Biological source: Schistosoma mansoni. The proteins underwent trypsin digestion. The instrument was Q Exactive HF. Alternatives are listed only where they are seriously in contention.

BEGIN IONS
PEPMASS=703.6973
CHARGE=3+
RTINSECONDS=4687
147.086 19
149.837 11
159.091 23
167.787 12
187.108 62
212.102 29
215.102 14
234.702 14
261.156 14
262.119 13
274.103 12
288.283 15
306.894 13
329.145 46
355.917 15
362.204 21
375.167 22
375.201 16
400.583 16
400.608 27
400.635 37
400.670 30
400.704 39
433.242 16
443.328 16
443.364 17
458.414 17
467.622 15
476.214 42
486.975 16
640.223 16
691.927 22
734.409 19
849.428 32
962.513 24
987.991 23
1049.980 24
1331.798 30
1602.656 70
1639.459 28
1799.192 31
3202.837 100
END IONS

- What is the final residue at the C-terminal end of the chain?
  That is lysine (K).

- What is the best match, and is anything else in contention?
  DVNFIIPNYALDTSLATNK - 99%

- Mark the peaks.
  187.108  a_2
215.102  b_2
261.156  y_2
329.145  b_3
362.204  y_3
375.167  int. PNY
375.201  int. NFI
433.242  y_4
476.214  b_4
734.409  y_7
849.428  y_8
962.513  y_9